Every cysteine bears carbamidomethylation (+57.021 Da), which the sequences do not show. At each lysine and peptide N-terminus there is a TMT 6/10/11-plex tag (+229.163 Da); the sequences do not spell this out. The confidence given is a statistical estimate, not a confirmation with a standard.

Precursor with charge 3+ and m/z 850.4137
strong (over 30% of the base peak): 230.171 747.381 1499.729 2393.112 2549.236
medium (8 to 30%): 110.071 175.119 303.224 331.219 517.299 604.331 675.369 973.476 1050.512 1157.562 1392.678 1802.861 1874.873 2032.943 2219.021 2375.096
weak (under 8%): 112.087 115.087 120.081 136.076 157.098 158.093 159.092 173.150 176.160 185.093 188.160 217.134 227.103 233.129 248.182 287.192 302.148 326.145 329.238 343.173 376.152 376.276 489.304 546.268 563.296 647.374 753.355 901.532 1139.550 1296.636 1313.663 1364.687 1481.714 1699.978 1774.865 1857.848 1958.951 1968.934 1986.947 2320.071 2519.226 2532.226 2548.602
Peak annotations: 175.119: y1; 563.296: y5; 747.381: y7; 973.476: y9; 1157.562: y11; 1313.663: y12; 1499.729: y14; 1874.873: y17; 2032.943: y19; 2219.021: y20; 331.219: b1; 517.299: b2; 604.331: b3; 675.369: b4; 1050.512: b7; 1392.678: b10; 1802.861: b14; 1986.947: b16; 158.093: y1-NH3; 302.148: y3-NH3; 546.268: y5-NH3; 1139.550: y11-H2O; 1296.636: y12-NH3; 1481.714: y14-H2O; 1857.848: y17-NH3; 1968.934: b16-H2O; 303.224: a1; 489.304: a2; 647.374: a4; 1364.687: a10; 1774.865: a14; 1958.951: a16; 2549.236: prec; 157.098: int. PS-CO; 185.093: int. PS; 227.103: int. PE; 343.173: int. GER; 376.152: int. PYD; 112.087: Imm-R-NH3; 120.081: Imm-F; 136.076: Imm-Y; 159.092: Imm-W; 230.171: intact tag
Matches:
* TWSAPYDGERPSPEPSPFGSR 99%
Elemental formula: C111[13C]4H166N29[15N]O36
Theoretical neutral mass: 2548.2186 Da
Precursor error: +0.3 ppm
Backbone bonds with an ion: 11 of 20
Species: Homo sapiens
Stretches of unproven order: P5-D7, G8-E9, P11-S12, P13-E14, P15-S16, P17-S20

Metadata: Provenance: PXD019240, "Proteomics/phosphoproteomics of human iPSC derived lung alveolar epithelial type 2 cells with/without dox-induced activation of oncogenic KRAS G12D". Species sampled: Homo sapiens. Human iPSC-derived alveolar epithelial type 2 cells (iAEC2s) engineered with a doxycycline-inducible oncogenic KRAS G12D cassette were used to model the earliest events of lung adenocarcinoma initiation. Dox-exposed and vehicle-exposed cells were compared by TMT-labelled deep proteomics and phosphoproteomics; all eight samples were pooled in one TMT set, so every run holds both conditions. Sample conditions: strain: iPSC line with NKX2-1 GFP and SFTPC tdTomato reporters; material: iPSC-derived alveolar epithelial type 2 cells; genotype: doxycycline-inducible KRAS G12D in AAVS1; extract: whole proteome; tmt mix: doxycycline vs vehicle. The digesting enzyme was trypsin. Analysis was carried out on Q Exactive HF-X. Charge deconvolution was applied to those fragments whose charge was readable.